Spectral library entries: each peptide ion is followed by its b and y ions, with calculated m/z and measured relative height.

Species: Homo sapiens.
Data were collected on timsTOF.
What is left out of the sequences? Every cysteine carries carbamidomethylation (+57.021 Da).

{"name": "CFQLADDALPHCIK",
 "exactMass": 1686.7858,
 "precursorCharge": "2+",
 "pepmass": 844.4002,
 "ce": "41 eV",
 "peaks": [[308.106, 415, "b2"], [420.228, 453, "y3"], [436.165, 753, "b3"], [549.249, 999, "b4"], [620.286, 515, "b5"], [654.339, 999, "y5"], [767.423, 692, "y6"], [838.460, 546, "y7"], [953.487, 577, "y8"], [1034.461, 699, "b9"], [1068.514, 453, "y9"], [1139.551, 315, "y10"], [1252.635, 415, "y11"], [1268.573, 338, "b11"], [1380.694, 284, "y12"]]}

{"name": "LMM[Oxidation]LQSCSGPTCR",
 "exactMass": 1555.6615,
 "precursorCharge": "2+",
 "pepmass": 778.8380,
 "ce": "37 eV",
 "peaks": [[335.150, 321, "y2"], [392.167, 382, "b3"], [505.251, 452, "b4"], [533.250, 617, "y4"], [590.271, 860, "y5"], [633.310, 999, "b5"], [677.304, 817, "y6"], [720.342, 400, "b6"], [837.334, 487, "y7"], [880.373, 643, "b7"], [924.366, 678, "y8"], [967.405, 434, "b8"], [1024.426, 799, "b9"], [1052.425, 304, "y9"], [1165.509, 851, "y10"], [1312.544, 434, "y11"]]}

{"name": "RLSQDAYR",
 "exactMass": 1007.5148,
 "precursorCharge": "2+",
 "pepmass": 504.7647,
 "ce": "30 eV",
 "peaks": [[270.192, 349, "b2"], [338.182, 136, "y2"], [357.224, 176, "b3"], [409.219, 999, "y3"], [485.283, 328, "b4"], [524.246, 201, "y4"], [600.310, 995, "b5"], [652.305, 125, "y5"], [671.347, 779, "b6"], [739.337, 493, "y6"], [834.410, 79, "b7"], [852.421, 456, "y7"]]}

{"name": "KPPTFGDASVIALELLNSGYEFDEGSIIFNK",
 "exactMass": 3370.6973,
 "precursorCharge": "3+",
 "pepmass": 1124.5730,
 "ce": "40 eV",
 "peaks": [[261.156, 999, "y2"], [261.158, 680, "y4^2+"], [408.224, 628, "y3"], [521.308, 666, "y4"], [557.301, 783, "b11^2+"], [571.324, 220, "b5"], [592.819, 295, "b12^2+"], [634.392, 244, "y5"], [649.361, 136, "b13^2+"], [649.817, 328, "y11^2+"], [713.882, 370, "b14^2+"], [721.424, 352, "y6"], [743.372, 235, "b7"], [759.859, 554, "y13^2+"], [770.424, 239, "b15^2+"], [778.446, 206, "y7"], [826.967, 188, "b16^2+"], [883.988, 844, "b17^2+"], [907.488, 127, "y8"], [927.504, 460, "b18^2+"], [956.015, 474, "b19^2+"], [973.481, 567, "y17^2+"], [1000.510, 164, "b10"], [1022.515, 431, "y9"], [1037.546, 277, "b20^2+"], [1094.544, 258, "y19^2+"], [1102.068, 155, "b21^2+"], [1169.584, 413, "y10"], [1175.602, 422, "b22^2+"], [1184.631, 169, "b12"], [1279.655, 122, "y23^2+"], [1297.637, 314, "b24^2+"], [1297.715, 249, "b13"], [1298.626, 141, "y11"], [1326.147, 145, "b25^2+"], [1369.663, 460, "b26^2+"], [1401.198, 291, "y26^2+"], [1426.205, 239, "b27^2+"], [1426.758, 263, "b14"], [1461.690, 150, "y12"], [1482.747, 436, "b28^2+"], [1525.256, 314, "y28^2+"], [1556.282, 295, "b29^2+"], [1605.743, 253, "y14"]]}

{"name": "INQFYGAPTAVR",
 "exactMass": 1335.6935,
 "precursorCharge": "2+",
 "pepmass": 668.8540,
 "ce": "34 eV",
 "peaks": [[228.134, 315, "b2"], [356.193, 287, "b3"], [503.261, 363, "b4"], [543.325, 999, "y5"], [614.362, 261, "y6"], [666.325, 250, "b5"], [671.383, 835, "y7"], [723.346, 153, "b6"], [794.383, 185, "b7"], [834.447, 695, "y8"], [981.515, 176, "y9"], [992.484, 88, "b9"], [1109.574, 193, "y10"]]}